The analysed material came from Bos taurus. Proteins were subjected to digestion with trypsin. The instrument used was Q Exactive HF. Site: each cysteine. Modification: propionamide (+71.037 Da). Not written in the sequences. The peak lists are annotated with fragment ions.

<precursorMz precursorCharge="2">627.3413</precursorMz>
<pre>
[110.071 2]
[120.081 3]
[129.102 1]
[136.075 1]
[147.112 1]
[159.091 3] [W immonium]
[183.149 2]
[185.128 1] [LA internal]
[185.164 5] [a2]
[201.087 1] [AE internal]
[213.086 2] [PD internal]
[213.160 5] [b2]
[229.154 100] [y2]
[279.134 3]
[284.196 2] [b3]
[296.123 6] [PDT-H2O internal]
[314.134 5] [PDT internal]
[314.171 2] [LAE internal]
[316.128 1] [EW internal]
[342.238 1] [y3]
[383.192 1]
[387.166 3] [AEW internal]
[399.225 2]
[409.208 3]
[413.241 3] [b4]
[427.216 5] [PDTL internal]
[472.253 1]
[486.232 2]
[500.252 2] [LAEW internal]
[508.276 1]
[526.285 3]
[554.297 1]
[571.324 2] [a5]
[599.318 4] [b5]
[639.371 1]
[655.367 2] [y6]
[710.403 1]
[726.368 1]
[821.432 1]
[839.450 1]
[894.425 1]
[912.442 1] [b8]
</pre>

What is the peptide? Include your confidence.
VLAEWPDTLPL
Confidence in the match: very high, 99%

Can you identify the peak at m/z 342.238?
The ion observed at m/z 342.238 is y3. It represents the last 3 residues (LPL), charge 1+.

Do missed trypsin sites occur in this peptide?
No, none.